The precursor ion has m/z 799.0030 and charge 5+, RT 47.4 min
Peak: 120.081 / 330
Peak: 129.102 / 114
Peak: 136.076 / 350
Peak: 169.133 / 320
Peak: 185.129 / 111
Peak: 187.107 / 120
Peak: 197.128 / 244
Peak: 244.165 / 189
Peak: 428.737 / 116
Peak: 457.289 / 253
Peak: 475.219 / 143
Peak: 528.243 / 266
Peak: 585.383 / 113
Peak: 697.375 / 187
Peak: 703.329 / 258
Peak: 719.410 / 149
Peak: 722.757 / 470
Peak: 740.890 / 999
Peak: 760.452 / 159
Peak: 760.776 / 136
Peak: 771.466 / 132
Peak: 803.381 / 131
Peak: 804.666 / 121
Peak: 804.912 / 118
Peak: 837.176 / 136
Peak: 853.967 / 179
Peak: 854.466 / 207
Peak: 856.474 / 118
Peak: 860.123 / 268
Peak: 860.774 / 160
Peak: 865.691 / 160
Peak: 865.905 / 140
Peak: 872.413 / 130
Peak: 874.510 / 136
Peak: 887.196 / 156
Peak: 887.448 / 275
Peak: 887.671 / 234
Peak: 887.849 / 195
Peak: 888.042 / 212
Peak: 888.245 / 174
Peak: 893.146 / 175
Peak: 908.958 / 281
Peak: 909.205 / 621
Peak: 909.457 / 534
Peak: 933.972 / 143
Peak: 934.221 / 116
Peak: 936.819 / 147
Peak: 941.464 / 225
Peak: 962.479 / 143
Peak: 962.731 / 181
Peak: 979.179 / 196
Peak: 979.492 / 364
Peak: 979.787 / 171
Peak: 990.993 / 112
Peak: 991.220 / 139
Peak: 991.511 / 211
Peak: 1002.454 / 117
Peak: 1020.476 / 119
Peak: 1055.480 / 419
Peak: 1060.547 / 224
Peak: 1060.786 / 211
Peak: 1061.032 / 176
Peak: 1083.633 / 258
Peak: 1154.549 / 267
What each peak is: y4 at 457.289, y5 at 585.383, y6 at 771.466, y11++ at 697.375, y12++ at 740.890, y14++ at 853.967, y22+++ at 860.123, y23+++ at 893.146, y24+++ at 936.819, b2 at 185.129, b10 at 1020.476, b10-H2O at 1002.454, imm(F) at 120.081, imm(Y) at 136.076, y14++ isotope at 854.466
Top candidate: IADGTEGFQTYMVSQDKDLGQLISSTC(+71.04)FLWKPGKR
How sure: 0.35
Runners-up: other - 0.65

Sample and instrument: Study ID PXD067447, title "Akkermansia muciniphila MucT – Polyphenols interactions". Source species: Akkermansia muciniphila ATCC BAA-835. Recorded for this sample: strain: MucT (ATCC BAA-835); material: cells; medium: basal medium; treatment: vehicle control; time: 21 h. The sample was digested using trypsin. The instrument in this experiment was Orbitrap Exploris 480; ions were fragmented by HCD.